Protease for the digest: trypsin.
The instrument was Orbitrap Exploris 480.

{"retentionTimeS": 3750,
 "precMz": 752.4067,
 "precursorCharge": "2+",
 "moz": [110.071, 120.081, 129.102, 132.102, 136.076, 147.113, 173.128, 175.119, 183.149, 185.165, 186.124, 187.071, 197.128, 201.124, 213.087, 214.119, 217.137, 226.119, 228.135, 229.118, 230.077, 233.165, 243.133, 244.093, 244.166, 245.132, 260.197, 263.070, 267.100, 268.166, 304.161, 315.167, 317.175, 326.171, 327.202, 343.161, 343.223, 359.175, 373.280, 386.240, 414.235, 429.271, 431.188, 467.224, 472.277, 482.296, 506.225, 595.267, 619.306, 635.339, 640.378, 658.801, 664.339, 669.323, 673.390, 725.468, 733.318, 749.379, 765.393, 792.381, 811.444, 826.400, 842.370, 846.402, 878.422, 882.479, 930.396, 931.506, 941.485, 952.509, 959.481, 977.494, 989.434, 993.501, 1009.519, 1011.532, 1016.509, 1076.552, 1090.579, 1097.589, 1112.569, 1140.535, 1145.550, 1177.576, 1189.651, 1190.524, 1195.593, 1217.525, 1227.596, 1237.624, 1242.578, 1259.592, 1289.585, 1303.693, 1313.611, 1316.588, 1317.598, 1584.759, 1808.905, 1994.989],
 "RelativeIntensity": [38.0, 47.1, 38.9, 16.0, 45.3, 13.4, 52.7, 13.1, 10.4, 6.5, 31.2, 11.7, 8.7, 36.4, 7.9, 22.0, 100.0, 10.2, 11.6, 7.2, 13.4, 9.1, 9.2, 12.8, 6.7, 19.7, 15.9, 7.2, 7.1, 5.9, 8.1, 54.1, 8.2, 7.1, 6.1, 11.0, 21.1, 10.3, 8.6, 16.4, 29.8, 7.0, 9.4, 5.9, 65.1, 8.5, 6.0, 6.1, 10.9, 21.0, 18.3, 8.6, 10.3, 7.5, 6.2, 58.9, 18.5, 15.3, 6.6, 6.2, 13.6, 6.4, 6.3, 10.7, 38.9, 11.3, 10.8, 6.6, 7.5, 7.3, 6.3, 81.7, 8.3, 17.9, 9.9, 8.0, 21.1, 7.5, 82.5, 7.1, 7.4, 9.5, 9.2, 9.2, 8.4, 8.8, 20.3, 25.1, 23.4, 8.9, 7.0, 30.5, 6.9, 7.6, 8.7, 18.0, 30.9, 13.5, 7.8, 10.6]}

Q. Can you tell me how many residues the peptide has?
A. Its length is 13 residues.

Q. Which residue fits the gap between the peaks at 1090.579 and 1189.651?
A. Between the peaks lies a gap of 99.072, matching valine (V), for which the residue mass is 99.068.

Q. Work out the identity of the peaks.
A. y1 +K = 147.113; y2 +L = 260.197; y4 +PD = 472.277; y5 +Y = 635.339; y6 +N = 749.379; y7 +E = 878.422; y8 +V = 977.494; y9 +I = 1090.579; y10 +V = 1189.651; y11 +N = 1303.693; b2 +SL = 201.124; b3 +N = 315.167; b4 +V = 414.235; y1-H2O = 129.102; y8-H2O = 959.481; b10-NH3 = 1112.569; b11-NH3 = 1227.596; a2 = 173.128; a4 = 386.240; internal-PDL = 326.171; internal-LNV = 327.202; internal-VEN = 343.161; internal-VENY = 506.225; imm(Y) = 136.076

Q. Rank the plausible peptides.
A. SLNVIVENYPDLK (confident, 99%)